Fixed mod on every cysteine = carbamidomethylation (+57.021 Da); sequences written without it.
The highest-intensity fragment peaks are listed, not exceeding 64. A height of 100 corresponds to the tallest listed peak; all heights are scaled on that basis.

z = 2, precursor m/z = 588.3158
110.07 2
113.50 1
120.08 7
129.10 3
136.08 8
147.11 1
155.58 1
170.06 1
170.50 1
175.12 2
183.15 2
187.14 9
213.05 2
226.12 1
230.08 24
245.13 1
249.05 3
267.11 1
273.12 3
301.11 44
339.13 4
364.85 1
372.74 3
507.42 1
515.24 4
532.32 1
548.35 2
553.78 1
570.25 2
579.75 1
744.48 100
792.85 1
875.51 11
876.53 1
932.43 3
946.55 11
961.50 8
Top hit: DNAMPVFLLR
Confidence in the match: confident, 99%
Lower-ranked matches: none
Modifications: none | Molecular formula: C53H86N14O14S | Error: +0.2 ppm | Matched intensity: 76% | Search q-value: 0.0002 | Source protein: WD repeat- and FYVE domain-containing protein 4 (WDFY4, Q6ZS81) | Organism: Homo sapiens | Order taken from the database: D1-N2, P5-V6, F7-L9
Peak assignments:
110.07 2 unknown
113.50 1 unknown
120.08 7 F immonium
129.10 3 unknown
136.08 8 unknown
147.11 1 unknown
155.58 1 unknown
170.06 1 unknown
170.50 1 unknown
175.12 2 y1
183.15 2 unknown
187.14 9 unknown
213.05 2 b2-NH3
226.12 1 unknown
230.08 24 b2
245.13 1 unknown
249.05 3 unknown
267.11 1 unknown
273.12 3 a3
301.11 44 b3
339.13 4 unknown
364.85 1 unknown
372.74 3 y6^2
507.42 1 unknown
515.24 4 unknown
532.32 1 unknown
548.35 2 y4
553.78 1 unknown
570.25 2 unknown
579.75 1 unknown
744.48 100 y6
792.85 1 unknown
875.51 11 y7
876.53 1 unknown
932.43 3 unknown
946.55 11 y8
961.50 8 unknown

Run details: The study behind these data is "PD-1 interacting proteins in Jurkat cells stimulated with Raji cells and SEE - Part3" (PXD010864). Biological source: Homo sapiens. Experimental condition: strain: Jurkat T cells with Raji B cells; material: cell lysate; extract: Strep-Tactin affinity purification of PD-1 complexes. Proteins were cut into peptides with trypsin. Note that the instrument was Orbitrap Fusion Lumos. Charge deconvolution was applied to those fragments whose charge was readable.